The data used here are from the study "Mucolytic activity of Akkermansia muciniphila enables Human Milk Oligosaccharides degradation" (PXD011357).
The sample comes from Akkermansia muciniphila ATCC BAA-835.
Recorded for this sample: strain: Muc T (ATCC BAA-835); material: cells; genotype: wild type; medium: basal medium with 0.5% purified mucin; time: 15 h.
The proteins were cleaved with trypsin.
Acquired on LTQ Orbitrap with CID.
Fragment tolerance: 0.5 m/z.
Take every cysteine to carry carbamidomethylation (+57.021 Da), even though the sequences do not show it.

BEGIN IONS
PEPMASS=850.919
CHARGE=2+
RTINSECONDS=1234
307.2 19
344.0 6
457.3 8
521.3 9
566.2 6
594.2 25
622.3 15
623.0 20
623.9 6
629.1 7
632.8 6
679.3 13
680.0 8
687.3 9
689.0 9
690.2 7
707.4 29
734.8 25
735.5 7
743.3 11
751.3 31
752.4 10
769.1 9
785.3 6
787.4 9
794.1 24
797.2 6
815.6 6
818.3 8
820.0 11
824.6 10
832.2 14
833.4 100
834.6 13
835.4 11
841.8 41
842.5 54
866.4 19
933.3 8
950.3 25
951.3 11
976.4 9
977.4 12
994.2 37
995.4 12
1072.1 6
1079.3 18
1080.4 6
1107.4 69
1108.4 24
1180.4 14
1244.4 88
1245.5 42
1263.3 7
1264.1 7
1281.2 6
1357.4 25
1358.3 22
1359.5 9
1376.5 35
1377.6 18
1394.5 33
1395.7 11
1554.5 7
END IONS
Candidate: NTQLHLQDETTICK
P(correct): 0.99
Close rivals: none close
Modifications: only the fixed ones
Theoretical neutral mass: 1699.8199 Da
Intensity explained: 67%
Bond coverage: 12 of 13
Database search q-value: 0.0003
Source protein: methylmalonyl-CoA mutase (Amuc_1983, B2UNS8)
Species: Akkermansia muciniphila
Observed mass: 1699.823 Da
Residues the ladder does not order: T11-I12
Assigned peaks: 307.2 -> y2 | 344.0 -> b3 | 457.3 -> b4 | 521.3 -> y4 | 566.2 -> a5 | 594.2 -> b5 | 622.3 -> y5 | 623.0 -> y10^2 | 679.3 -> a6 or y11^2 | 690.2 -> b6-17 | 707.4 -> b6 | 743.3 -> y12^2 | 751.3 -> y6 | 752.4 -> y6 13C | 794.1 -> y13^2 | 818.3 -> b7-17 | 841.8 -> precursor-18^2 | 866.4 -> y7 | 933.3 -> b8-17 | 950.3 -> b8 | 951.3 -> b8 13C | 976.4 -> y8-18 | 994.2 -> y8 | 995.4 -> y8 13C | 1079.3 -> b9 | 1080.4 -> b9 13C | 1107.4 -> y9 | 1108.4 -> y9 13C | 1180.4 -> b10 | 1244.4 -> y10 | 1245.5 -> y10 13C | 1357.4 -> y11 | 1358.3 -> y11 13C | 1376.5 -> b12-18 | 1394.5 -> b12 | 1395.7 -> b12 13C | 1554.5 -> b13